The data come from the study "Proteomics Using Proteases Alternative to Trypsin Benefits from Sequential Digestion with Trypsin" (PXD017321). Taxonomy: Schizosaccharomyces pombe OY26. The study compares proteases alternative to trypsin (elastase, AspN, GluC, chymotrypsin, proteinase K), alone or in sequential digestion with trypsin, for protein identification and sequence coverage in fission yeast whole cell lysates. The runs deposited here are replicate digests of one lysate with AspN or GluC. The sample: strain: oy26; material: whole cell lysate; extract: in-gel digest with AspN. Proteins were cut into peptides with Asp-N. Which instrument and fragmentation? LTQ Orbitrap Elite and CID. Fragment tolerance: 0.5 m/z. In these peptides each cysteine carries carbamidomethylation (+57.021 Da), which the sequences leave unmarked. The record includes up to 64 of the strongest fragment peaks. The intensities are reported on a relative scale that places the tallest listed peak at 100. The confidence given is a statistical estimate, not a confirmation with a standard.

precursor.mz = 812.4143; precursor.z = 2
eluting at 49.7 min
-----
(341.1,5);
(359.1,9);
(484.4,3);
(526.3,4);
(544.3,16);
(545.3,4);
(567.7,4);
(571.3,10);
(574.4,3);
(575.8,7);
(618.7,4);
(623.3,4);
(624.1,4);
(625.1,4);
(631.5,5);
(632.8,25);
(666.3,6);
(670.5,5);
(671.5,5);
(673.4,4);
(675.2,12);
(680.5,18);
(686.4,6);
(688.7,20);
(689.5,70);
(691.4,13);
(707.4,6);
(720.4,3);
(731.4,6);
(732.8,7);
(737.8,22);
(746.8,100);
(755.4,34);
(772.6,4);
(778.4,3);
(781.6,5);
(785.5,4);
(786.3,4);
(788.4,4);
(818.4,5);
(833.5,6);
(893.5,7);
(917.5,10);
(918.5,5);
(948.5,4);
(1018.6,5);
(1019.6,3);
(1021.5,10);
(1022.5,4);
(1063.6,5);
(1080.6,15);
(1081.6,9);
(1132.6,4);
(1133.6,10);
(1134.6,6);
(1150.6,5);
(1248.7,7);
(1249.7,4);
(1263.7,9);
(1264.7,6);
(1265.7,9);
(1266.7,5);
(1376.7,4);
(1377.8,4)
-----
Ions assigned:
731.4 → y6
818.4 → y7
917.5 → y8
1080.6 → y9
1265.7 → y11
755.4 → y13²⁺
359.1 → b3
544.3 → b5
707.4 → b6
893.5 → b8
1021.5 → b9
1150.6 → b10
1263.7 → b11
1376.7 → b12
746.8 → b13²⁺
1063.6 → y9-NH3
1248.7 → y11-NH3
341.1 → b3-H2O
526.3 → b5-H2O
788.4 → b7-H2O
1132.6 → b10-H2O
1133.6 → b10-NH3
778.4 → a7
545.3 → b5 isotope
918.5 → y8 isotope
1022.5 → b9 isotope
1081.6 → y9 isotope
1134.6 → b10-NH3 isotope
1249.7 → y11-NH3 isotope
1264.7 → b11 isotope
1266.7 → y11 isotope
1377.8 → b12 isotope
Plausible peptides: {"DKDGKYVSKELIDN": 0.99}
Modified residues: none | Calculated monoisotopic mass: 1622.8152 Da | Mass error: -0.7 ppm | Matched intensity: 53% | From protein: Phosphoglycerate mutase (gpm1, P36623) | Residues: 198-211 | Stretches of unproven order: K2-D3, G4-K5